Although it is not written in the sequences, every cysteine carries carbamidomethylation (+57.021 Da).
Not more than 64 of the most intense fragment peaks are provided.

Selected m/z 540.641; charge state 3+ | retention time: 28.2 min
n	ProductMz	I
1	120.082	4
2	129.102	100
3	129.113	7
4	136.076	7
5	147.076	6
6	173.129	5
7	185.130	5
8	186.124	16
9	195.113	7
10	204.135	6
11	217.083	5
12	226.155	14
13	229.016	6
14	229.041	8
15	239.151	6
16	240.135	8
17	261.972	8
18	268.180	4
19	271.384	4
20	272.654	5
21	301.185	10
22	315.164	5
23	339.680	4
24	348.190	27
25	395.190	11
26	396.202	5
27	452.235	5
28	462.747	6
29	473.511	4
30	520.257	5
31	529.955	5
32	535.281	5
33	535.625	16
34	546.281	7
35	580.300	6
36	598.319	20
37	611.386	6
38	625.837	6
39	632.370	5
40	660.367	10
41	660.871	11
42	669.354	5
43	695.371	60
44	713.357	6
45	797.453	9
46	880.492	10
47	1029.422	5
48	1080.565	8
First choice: KQLAVAEGKPPEAPKG (99%)
Modified residues: none
Chemical formula: C72H122N20O22
Intensity explained: 47%
Order not shown by the fragments: K1-L3, A4-V5, P11-A13, K15-G16
Interpreted peaks: 186.124 y_2-H2O, 204.135 y_2, 239.151 b_2-H2O, 240.135 b_2-NH3, 301.185 y_3, 315.164 int EGK, 339.680 y_7-NH3^2+, 348.190 y_7^2+, 395.190 int PPEA, 580.300 y_6-H2O, 598.319 y_6, 611.386 b_6, 625.837 y_13^2+, 660.367 b_13^2+, 660.871 b_13^2+ isotope, 695.371 y_7, 797.453 b_8, 880.492 y_9, 1080.565 y_11

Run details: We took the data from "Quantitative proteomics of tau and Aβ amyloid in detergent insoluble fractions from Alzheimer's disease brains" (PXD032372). Species sampled: Homo sapiens. Digestion protease: Lys-N. Precursors were fragmented using HCD; instrument: Orbitrap Eclipse.